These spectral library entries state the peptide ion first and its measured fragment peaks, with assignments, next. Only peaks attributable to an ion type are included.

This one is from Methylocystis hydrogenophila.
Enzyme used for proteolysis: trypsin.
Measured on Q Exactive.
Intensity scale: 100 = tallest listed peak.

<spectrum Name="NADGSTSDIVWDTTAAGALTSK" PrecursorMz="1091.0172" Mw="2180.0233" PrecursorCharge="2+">
<peak_mz>158.093 169.061 186.088 234.145 301.115 335.193 358.136 427.156 428.144 445.167 448.275 519.315 528.202 546.212 576.335 616.224 647.374 718.410 731.252 748.273 819.459 833.364 843.340 844.329 861.352 920.503 943.400 960.425 1035.533 1082.519 1203.603 1221.612 1302.664 1320.681 1433.767 1548.792 1635.830 1736.876 1823.889 1880.933</peak_mz>
<intensity>7 5 19 10 7 15 9 5 5 10 13 9 6 5 29 4 27 16 8 18 12 4 7 8 12 21 6 9 47 4 6 100 4 70 17 16 21 12 4 6</intensity>
<ann>"a2" "b2-NH3" "b2" "y2" "b3" "y3" "b4" "b5-H2O" "b5-NH3" "b5" "y4" "y5" "b6-H2O" "b6" "y6" "b7-NH3" "y7" "y8" "b8-NH3" "b8" "y9" "a9" "b9-H2O" "b9-NH3" "b9" "y10" "b10-NH3" "b10" "y11" "p-NH3++" "y12-H2O" "y12" "y13-H2O" "y13" "y14" "y15" "y16" "y17" "y18" "y19"</ann>
</spectrum>
Confidence in the match: 0.99

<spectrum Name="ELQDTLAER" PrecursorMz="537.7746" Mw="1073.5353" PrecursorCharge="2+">
<peak_mz>84.045 86.097 101.071 102.055 158.093 175.119 215.139 217.082 225.123 242.150 243.134 244.092 287.134 304.161 353.182 357.185 358.172 375.198 407.706 416.712 468.208 473.251 488.283 569.254 589.331 686.345 704.357 814.409 815.391 832.415</peak_mz>
<intensity>29 38 69 7 3 35 91 4 34 11 12 11 3 18 30 3 5 64 43 4 5 2 41 10 52 11 100 6 25 62</intensity>
<ann>"Imm-E-H2O" "Imm-L/I" "Imm-Q" "a1" "y1-NH3" "y1" "a2" "internal DT" "b2-H2O" "internal LQ" "b2" "internal QD" "y2-NH3" "y2" "b3-H2O" "y3-H2O" "y3-NH3" "y3" "y7-H2O++" "y7++" "b4-H2O" "y8++" "y4" "b5-H2O" "y5" "y6-H2O" "y6" "y7-H2O" "y7-NH3" "y7"</ann>
</spectrum>
Confidence in the match: 0.99

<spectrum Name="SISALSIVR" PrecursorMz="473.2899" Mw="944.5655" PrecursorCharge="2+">
<peak_mz>72.082 86.097 131.081 159.077 173.129 175.119 201.124 257.160 270.145 272.162 274.187 288.156 341.182 359.193 387.272 454.267 587.388 658.425 745.457</peak_mz>
<intensity>4 84 3 3 100 8 22 2 4 2 2 3 6 2 3 2 13 8 64</intensity>
<ann>"Imm-V" "Imm-L/I" "internal SA-CO" "internal SA" "a2" "y1" "b2" "y2-NH3" "b3-H2O" "internal ISA" "y2" "b3" "b4-H2O" "b4" "y3" "b5-H2O" "y5" "y6" "y7"</ann>
</spectrum>
Confidence in the match: 0.99

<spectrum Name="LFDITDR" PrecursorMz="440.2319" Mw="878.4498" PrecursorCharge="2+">
<peak_mz>86.097 112.087 120.081 158.093 175.119 201.123 215.139 229.119 233.165 235.108 261.159 263.102 273.118 290.145 374.167 376.187 391.194 504.278 601.292 602.284 619.305 766.370</peak_mz>
<intensity>100 1 48 1 18 3 6 1 44 2 7 2 2 2 3 6 9 20 1 2 60 18</intensity>
<ann>"Imm-L/I" "Imm-R-NH3" "Imm-F" "y1-NH3" "y1" "internal DI-CO" "internal IT" "internal DI" "a2" "internal FD-CO" "b2" "internal FD" "y2-NH3" "y2" "y3-NH3" "b3" "y3" "y4" "y5-H2O" "y5-NH3" "y5" "y6"</ann>
</spectrum>
Confidence in the match: 0.99

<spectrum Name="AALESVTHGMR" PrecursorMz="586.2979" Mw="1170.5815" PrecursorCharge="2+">
<peak_mz>84.045 86.097 102.055 110.072 115.087 143.082 157.134 173.128 175.119 185.129 201.123 215.139 243.134 256.165 301.146 306.159 312.155 314.171 330.166 357.212 363.180 385.207 394.198 449.715 454.227 458.719 500.239 506.255 515.261 550.780 577.290 601.288 700.357 769.382 770.360 787.388 898.421 916.430 1029.514</peak_mz>
<intensity>3 100 4 7 19 27 9 4 15 8 5 12 18 27 5 3 3 7 5 4 19 7 18 11 3 18 20 4 37 17 5 47 23 3 3 76 7 63 21</intensity>
<ann>"Imm-E-H2O" "Imm-L/I" "Imm-E" "Imm-H" "a2" "b2" "internal AL-CO" "internal VT-CO" "y1" "internal AL" "internal VT" "internal LE-CO" "internal LE" "b3" "y5++" "y2" "internal LES-H2O" "internal ALE" "internal LES" "a4" "y3" "b4" "y7++" "y8-H2O++" "b5-H2O" "y8++" "y4" "y9-H2O++" "y9++" "y10++" "p-H2O++" "y5" "y6" "y7-H2O" "y7-NH3" "y7" "y8-H2O" "y8" "y9"</ann>
</spectrum>
Confidence in the match: 0.99